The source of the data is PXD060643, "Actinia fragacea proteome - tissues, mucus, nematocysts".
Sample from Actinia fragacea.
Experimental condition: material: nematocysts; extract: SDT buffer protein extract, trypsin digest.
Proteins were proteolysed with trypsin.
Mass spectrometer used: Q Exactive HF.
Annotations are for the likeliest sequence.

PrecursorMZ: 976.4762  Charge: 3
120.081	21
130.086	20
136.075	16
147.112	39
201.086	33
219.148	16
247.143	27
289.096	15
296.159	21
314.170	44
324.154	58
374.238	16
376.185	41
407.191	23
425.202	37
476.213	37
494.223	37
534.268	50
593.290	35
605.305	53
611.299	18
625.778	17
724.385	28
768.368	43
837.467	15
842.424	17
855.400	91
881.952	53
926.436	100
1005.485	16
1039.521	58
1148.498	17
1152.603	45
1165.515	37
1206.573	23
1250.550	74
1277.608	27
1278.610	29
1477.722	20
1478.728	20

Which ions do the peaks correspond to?
y1-17 (130.086), imm(Y) (136.075), y1 (147.112), b2 (201.086), int(C(cam)Q) (289.096), b3-18 (296.159), b3 (314.170), int(PPE) (324.154), y3 (374.238), int(PPET) (425.202), y4 (534.268), y5 (605.305), int(PPETSV) (611.299), y6 (768.368), b8 (842.424), y7 (855.400), y16^2+ (881.952), y8 (926.436), b9 (1005.485), y9 (1039.521), b10-17 (1148.498), y10 (1152.603), b10 (1165.515)

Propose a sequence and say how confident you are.
  EAILNDSVYC(cam)PPETSVLLASYAC(cam)QVK | 0.99

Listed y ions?
y1, y3, y4, y5, y6, y7, y8, y9, y10 and y16.

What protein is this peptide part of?
Radixin-like (LOC116303168, A0A6P8IQI0, Actinia tenebrosa), residues 108 to 133.